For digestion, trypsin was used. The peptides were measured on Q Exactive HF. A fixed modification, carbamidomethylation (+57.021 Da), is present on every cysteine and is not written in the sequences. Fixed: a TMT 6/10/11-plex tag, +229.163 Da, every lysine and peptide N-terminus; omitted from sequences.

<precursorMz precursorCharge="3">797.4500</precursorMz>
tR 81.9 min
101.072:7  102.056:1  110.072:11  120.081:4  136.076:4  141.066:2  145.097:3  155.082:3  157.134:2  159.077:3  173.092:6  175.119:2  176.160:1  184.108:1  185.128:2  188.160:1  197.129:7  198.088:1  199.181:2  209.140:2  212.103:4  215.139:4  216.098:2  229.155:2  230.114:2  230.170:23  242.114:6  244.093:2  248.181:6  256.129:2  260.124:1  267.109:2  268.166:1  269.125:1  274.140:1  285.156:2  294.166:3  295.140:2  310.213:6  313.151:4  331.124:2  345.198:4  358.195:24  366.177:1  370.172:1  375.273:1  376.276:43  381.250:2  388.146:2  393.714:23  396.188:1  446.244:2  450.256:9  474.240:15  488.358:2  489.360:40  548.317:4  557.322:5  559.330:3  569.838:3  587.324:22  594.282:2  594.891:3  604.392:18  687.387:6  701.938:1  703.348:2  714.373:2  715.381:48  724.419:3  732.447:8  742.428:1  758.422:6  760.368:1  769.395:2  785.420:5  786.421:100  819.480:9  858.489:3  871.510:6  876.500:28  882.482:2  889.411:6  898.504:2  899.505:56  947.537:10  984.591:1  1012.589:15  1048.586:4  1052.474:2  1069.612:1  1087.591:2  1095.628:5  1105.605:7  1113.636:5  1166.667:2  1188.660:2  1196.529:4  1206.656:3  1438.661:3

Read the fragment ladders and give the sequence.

Precursor: m/z 797.4500; charge: 3+; neutral mass: 2389.328 Da.

y series, C-terminal end first, starting from the mass of water plus a proton (19.018):
y1 376.276: +357.258 = K(+229.16)
y2 489.360: +113.084 = L/I
y3 604.392: +115.032 = D
y4 732.447: +128.055 = Q
y5 819.480: +87.033 = S
y6 876.500: +57.020 = G
y7 947.537: +71.037 = A
y8 1048.586: +101.049 = T
y9 1105.605: +57.019 = G
y10 1206.656: +101.051 = T
Interval from the last y ion to the full peptide (MH+): 1183.68 = a stretch that the mass alone does not identify

b series, read from the N-terminus, beginning at a proton (1.007):
b1 345.198: +344.191 = D with the terminal +229.16
b2 474.240: +129.042 = E
b3 587.324: +113.084 = L/I
b4 715.381: +128.057 = Q
b5 786.421: +71.040 = A
b6 899.505: +113.084 = L/I
b7 1012.589: +113.084 = L/I
b8 1113.636: +101.047 = T

b 1113.636 plus y 1206.656 differs from the neutral mass plus two protons by 71.05 = A

For the matched peptide, DELQALLTATGTAGSQDIK, the calculated mass is 2389.311 Da. Telling L from I takes more than these masses.

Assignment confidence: 99%
Marked peaks:
- 101.07: Q immonium
- 102.06: E immonium
- 141.07: int. TG-H2O
- 145.10: int. TA-CO
- 155.08: int. TA-H2O
- 157.13: int. AL-CO
- 159.08: int. TG
- 173.09: int. TA
- 185.13: int. AL
- 197.13: int. LT-H2O
- 198.09: int. SQ-H2O
- 212.10: int. ATG-H2O
- 215.14: int. LT
- 216.10: int. SQ
- 230.11: int. ATG
- 230.17: cleaved tag
- 242.11: int. TGT-H2O
- 244.09: int. QD
- 256.13: int. TAT-H2O
- 260.12: int. TGT
- 274.14: int. TAT
- 331.12: int. SQD
- 345.20: b1
- 376.28: y1
- 388.15: int. GSQD
- 446.24: a2
- 474.24: b2
- 489.36: y2
- 559.33: a3
- 587.32: b3
- 604.39: y3
- 687.39: a4
- 715.38: b4
- 732.45: y4
- 758.42: a5
- 769.40: b5-NH3
- 786.42: b5
- 819.48: y5
- 858.49: y6-H2O
- 871.51: a6
- 876.50: y6
- 882.48: b6-NH3
- 899.51: b6
- 947.54: y7
- 984.59: a7
- 1012.59: b7
- 1048.59: y8
- 1087.59: y9-H2O
- 1095.63: b8-H2O
- 1105.61: y9
- 1113.64: b8
- 1166.67: b9-H2O
- 1206.66: y10